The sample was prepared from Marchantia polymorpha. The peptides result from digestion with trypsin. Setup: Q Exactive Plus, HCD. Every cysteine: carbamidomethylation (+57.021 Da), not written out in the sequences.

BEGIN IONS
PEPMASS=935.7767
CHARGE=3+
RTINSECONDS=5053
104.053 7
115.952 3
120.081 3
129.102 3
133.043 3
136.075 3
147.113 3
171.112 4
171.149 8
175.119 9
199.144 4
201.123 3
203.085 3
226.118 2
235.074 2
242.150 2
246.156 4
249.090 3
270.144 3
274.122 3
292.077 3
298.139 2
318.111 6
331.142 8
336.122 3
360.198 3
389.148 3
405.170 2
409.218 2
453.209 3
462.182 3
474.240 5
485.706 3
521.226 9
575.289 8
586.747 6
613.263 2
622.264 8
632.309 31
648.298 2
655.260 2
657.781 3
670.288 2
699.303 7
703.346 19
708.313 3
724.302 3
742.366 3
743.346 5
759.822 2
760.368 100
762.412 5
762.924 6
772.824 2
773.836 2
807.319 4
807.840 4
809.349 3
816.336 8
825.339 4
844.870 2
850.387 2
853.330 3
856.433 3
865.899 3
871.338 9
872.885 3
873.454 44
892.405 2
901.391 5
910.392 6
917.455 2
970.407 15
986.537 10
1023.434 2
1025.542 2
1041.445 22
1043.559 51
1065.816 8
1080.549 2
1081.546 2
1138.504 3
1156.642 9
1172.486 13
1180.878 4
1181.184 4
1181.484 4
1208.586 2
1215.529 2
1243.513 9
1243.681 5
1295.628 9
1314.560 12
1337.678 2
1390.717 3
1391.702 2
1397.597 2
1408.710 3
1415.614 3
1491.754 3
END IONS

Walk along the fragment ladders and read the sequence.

Since the precursor at m/z 935.7767 has charge 3+, its neutral mass is 2804.308 Da.

y-ion ladder, read starting at the C-terminus, from H2O plus a proton (19.018):
y1 175.119: +156.101 = R
y2 246.156: +71.037 = A
y3 360.198: +114.042 = N
y4 474.240: +114.042 = N
y5 575.289: +101.049 = T
y6 632.309: +57.020 = G
y7 703.346: +71.037 = A
y8 760.368: +57.022 = G
y9 873.454: +113.086 = L/I
y10 986.537: +113.083 = L/I
y11 1043.559: +57.022 = G
y12 1156.642: +113.083 = L/I
y13 1243.681: +87.039 = S
y14 1390.717: +147.036 = M(+15.99)
y15 1491.754: +101.037 = T
From the last y ion to the intact peptide (MH+): 1313.56 = residues left unassigned

b ladder, starting at 1.007 for a proton, read from the N-terminus:
b2 201.123: +200.116 = a gap consistent with L/I + S, or T + V
b4 453.209: +252.086 = a gap consistent with D + H
b6 655.260: +202.051 = a gap consistent with D + S
b8 871.338: +216.078 = a gap consistent with D + T, or E + S
b9 970.407: +99.069 = V
b10 1041.445: +71.038 = A
b11 1172.486: +131.041 = M
b12 1243.513: +71.027 = A
b13 1314.560: +71.047 = A
b14 1415.614: +101.054 = T

Together the steps give {200.116}{252.086}{202.051}{216.078}VAMAATM(+15.99)SLGLLGAGTNNAR, with each open stretch written as its mass. L is written for L/I.

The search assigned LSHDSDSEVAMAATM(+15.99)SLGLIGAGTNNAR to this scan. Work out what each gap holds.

Gap 200.116 -> LS (200.116)
Gap 252.086 -> HD (252.086)
Gap 202.051 -> SD (202.059)
Gap 216.078 -> SE (216.075)
The whole peptide comes to 2804.307 Da, against 2804.308 measured.

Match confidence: 99%
Assigned peaks:
- y8, 760.368
- y11, 1043.559
- y9, 873.454
- y6, 632.309
- b10, 1041.445
- y7, 703.346
- b9, 970.407
- b11, 1172.486
- b13, 1314.560
- y10, 986.537
- b10++, 521.226
- y1, 175.119
- b12, 1243.513
- b8, 871.338
- y12, 1156.642
- b16-H2O++, 816.336
- b12++, 622.264
- y5, 575.289
- immonium M, 104.053
- b14-H2O++, 699.303
- b18++, 910.392
- b11++, 586.747
- internal TM(+15.99)S-H2O, 318.111
- y8-NH3, 743.346
- y4, 474.240
- y13, 1243.681
- b18-H2O++, 901.391
- internal VA, 171.112
- y2, 246.156
- b16++, 825.339
- b14++, 708.313
- y14, 1390.717
- b13++, 657.781
- b9++, 485.706
- internal AMA, 274.122
- y15, 1491.754
- b14, 1415.614
- y3, 360.198
- internal TM(+15.99), 249.090
- y9-NH3, 856.433
- b2, 201.123
- internal TM(+15.99)S, 336.122
- b17-H2O++, 872.885
- b8-H2O, 853.330
- b4, 453.209
- internal AM, 203.085
- b6, 655.260
- b10-H2O, 1023.434
- y11-H2O, 1025.542
- b14-H2O, 1397.597
- internal M(+15.99)S, 235.074
- b15-H2O++, 772.824
- b12-H2O++, 613.263
- internal IGA, 242.150
- a12, 1215.529